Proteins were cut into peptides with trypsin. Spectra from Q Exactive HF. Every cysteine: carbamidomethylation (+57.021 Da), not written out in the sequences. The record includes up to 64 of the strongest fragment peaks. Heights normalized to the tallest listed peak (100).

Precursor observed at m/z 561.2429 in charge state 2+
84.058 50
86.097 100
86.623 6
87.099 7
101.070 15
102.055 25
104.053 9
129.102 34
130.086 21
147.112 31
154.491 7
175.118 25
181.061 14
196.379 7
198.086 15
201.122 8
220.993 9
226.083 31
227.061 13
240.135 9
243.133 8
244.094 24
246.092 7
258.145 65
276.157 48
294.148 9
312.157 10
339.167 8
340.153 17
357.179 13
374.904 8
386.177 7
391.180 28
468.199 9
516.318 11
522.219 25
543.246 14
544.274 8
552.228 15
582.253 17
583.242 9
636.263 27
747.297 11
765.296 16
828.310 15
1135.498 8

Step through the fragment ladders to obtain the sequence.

Precursor: m/z 561.2429; charge: 2+; neutral mass: 1120.471 Da.

The y series is read from the C-terminus and starts from water plus a proton (19.018):
y1 147.112: +128.094 = K
y2 276.157: +129.045 = E
y3 391.180: +115.023 = D
y4 522.219: +131.039 = M
y5 636.263: +114.044 = N
y6 765.296: +129.033 = E
Whole peptide (MH+) minus the last y ion: 356.18 = an unresolved gap

Reading from the N-terminal end, the b series starts at a proton (1.007):
b2 244.094: +243.087 = possibly D + Q, or E + N, or G + W (order not shown)
b3 357.179: +113.085 = L/I

So far the sequence reads <243.087>LENMDEK, with masses in place of the unread parts. I and L are not distinguished.

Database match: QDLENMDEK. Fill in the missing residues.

The gap of 243.087 is QD, calculated 243.086.
The whole peptide comes to 1120.471 Da, against 1120.471 measured.

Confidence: 99%
Matched peaks:
m/z 86.10: immonium L/I
m/z 258.15: y2-H2O
m/z 276.16: y2
m/z 129.10: y1-H2O
m/z 226.08: b2-H2O
m/z 147.11: y1
m/z 391.18: y3
m/z 636.26: y5
m/z 522.22: y4
m/z 102.06: immonium E
m/z 244.09: b2
m/z 130.09: y1-NH3
m/z 340.15: b3-NH3
m/z 582.25: b5-H2O
m/z 765.30: y6
m/z 101.07: a1
m/z 828.31: b7-H2O
m/z 552.23: parent-H2O^2
m/z 357.18: b3
m/z 747.30: y6-H2O
m/z 583.24: b5-NH3
m/z 104.05: immonium M
m/z 339.17: b3-H2O
m/z 243.13: LE internal
m/z 87.10: immonium L/I+i